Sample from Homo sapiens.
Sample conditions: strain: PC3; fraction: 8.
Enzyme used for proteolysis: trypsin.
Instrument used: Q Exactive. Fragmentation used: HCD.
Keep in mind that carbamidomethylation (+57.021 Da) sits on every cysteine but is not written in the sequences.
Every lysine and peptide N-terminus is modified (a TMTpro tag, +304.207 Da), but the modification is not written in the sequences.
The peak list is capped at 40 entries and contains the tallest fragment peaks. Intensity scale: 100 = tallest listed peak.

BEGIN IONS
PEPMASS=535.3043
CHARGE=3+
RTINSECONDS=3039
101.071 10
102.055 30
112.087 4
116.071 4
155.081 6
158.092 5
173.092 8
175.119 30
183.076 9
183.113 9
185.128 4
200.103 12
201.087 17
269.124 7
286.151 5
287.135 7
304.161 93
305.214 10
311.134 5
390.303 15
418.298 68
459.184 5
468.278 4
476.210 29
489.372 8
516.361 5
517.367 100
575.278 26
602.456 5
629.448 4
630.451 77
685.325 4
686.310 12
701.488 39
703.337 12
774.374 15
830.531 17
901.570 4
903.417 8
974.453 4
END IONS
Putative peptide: LVLAEAQVGDER
Conf.: 99%
Also possible: -
Modifications: only the fixed ones; Formula: C63[13C]7H119N17[15N]2O23; Theoretical neutral mass: 1602.8902 Da; Mass error: +0.6 ppm; Intensity explained: 94%; Neutral mass: 1602.891 Da
Fragment annotation: 175.119 (y1) | 304.161 (y2) | 476.210 (y4) | 575.278 (y5) | 703.337 (y6) | 774.374 (y7) | 903.417 (y8) | 974.453 (y9) | 418.298 (b1) | 517.367 (b2) | 630.451 (b3) | 701.488 (b4) | 830.531 (b5) | 901.570 (b6) | 158.092 (y1-NH3) | 286.151 (y2-H2O) | 287.135 (y2-NH3) | 459.184 (y4-NH3) | 685.325 (y6-H2O) | 686.310 (y6-NH3) | 390.303 (a1) | 489.372 (a2) | 602.456 (a3) | 173.092 (int. AE-CO) | 183.076 (int. AE-H2O) | 185.128 (int. LA) | 200.103 (int. AQ) | 201.087 (int. AE) | 101.071 (imm(Q)) | 102.055 (imm(E)) | 112.087 (imm(R-NH3)) | 305.214 (tag ion)